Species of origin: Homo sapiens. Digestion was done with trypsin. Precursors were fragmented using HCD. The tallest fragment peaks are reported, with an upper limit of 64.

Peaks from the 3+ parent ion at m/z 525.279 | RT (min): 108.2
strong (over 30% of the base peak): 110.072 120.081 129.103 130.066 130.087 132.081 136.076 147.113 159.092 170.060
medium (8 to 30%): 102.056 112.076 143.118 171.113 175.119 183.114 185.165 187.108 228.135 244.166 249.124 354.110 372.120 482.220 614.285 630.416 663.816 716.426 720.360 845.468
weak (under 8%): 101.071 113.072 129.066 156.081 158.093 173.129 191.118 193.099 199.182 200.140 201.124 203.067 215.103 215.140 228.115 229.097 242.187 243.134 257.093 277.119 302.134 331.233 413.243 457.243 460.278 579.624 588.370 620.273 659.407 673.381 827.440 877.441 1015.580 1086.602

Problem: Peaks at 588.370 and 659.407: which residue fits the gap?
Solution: The step is 71.037; alanine (A) has residue mass 71.037 and matches it.

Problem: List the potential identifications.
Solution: {"WSDVAGLEGAKEALK": "very high"}

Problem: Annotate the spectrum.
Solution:
147.113	y1
331.233	y3
460.278	y4
588.370	y5
659.407	y6
716.426	y7
845.468	y8
1015.580	y10
1086.602	y11
129.103	y1-18
130.087	y1-17
242.187	y2-18
228.135	internal VAG
302.134	internal SDV
102.056	Imm-E
159.092	Imm-W

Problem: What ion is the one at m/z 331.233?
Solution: The m/z 331.233 peak is y3, meaning the last 3 residues (ALK), charge 1+.

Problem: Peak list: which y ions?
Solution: y1, y3, y4, y5, y6, y7, y8, y10 and y11.